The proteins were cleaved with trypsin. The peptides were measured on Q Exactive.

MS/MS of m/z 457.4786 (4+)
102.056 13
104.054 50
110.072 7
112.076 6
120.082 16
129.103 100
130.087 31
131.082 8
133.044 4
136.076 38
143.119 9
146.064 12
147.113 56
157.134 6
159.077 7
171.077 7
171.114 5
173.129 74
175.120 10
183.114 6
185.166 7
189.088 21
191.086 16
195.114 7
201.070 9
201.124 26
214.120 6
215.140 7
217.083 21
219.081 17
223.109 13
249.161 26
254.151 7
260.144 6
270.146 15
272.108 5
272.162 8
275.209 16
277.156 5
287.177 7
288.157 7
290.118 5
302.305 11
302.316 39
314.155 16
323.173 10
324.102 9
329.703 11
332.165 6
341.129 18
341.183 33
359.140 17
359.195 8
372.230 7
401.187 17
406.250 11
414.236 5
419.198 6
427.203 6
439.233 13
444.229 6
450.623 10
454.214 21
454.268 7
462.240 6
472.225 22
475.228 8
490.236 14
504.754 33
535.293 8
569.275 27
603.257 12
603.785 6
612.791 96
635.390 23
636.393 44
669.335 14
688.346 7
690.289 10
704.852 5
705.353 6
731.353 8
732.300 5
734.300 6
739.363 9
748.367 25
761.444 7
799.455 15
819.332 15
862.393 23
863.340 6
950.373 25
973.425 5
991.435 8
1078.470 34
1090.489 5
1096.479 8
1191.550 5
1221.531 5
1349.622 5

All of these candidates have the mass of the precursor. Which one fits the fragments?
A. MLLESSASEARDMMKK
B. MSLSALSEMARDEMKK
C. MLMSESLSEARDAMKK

Option B.

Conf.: 99%
Matched peaks:
| m/z | ion |
|---|---|
| 147.11 | y1+ |
| 275.21 | y2+ |
| 406.25 | y3+ |
| 535.29 | y4+ |
| 439.23 | y7++ |
| 504.75 | y8++ |
| 569.28 | y9++ |
| 612.79 | y10++ |
| 669.34 | y11++ |
| 704.85 | y12++ |
| 748.37 | y13++ |
| 219.08 | b2+ |
| 332.17 | b3+ |
| 419.20 | b4+ |
| 490.24 | b5+ |
| 129.10 | y1-H2O+ |
| 130.09 | y1-NH3+ |
| 195.11 | y3-NH3++ |
| 603.79 | y10-H2O++ |
| 739.36 | y13-H2O++ |
| 201.07 | b2-H2O+ |
| 314.16 | b3-H2O+ |
| 401.19 | b4-H2O+ |
| 472.23 | b5-H2O+ |
| 191.09 | a2+ |
| 462.24 | a5+ |
| 254.15 | int(LSA-H2O) |
| 270.15 | int(SLS-H2O) |
| 272.16 | int(LSA) |
| 288.16 | int(SLS) |
| 359.20 | int(SLSA) |
| 102.06 | imm(E) |
| 104.05 | imm(M) |
| 705.35 | y12++ isotope |